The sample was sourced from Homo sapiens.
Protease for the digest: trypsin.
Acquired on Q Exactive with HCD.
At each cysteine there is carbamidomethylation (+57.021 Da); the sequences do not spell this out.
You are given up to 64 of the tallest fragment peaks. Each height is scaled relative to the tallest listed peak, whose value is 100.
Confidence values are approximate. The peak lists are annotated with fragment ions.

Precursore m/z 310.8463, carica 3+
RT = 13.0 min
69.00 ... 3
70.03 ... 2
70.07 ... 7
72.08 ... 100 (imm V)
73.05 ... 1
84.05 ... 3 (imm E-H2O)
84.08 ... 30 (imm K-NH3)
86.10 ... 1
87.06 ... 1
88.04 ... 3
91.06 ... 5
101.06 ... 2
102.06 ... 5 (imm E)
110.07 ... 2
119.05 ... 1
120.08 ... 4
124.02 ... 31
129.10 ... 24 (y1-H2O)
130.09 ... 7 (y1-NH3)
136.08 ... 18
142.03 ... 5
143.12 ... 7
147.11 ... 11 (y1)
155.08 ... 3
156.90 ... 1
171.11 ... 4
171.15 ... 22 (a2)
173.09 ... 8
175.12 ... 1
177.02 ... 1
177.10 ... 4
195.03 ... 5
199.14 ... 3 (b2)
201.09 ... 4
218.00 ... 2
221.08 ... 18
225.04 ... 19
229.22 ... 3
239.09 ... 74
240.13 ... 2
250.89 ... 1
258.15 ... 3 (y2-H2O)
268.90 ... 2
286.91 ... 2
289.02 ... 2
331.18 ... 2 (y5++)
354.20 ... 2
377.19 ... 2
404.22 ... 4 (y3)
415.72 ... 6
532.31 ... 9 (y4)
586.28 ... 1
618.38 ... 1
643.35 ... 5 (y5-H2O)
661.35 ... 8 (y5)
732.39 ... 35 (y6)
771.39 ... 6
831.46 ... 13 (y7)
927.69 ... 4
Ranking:
1) VVAEKQEK - 99%
Mods: none
Formula: C40H71N11O14
Calculated mass: 929.5182 Da
Precursor mass error: -1.2 ppm
Explained intensity: 51%
Bonds covered: 6 of 7
Source protein: Putative RNA-binding protein Luc7-like 2 (LUC7L2, Q9Y383)
Location: 231-238
Taxon: Homo sapiens
Observed mass: 929.517 Da
Residues whose order the peaks leave open: Q6-E7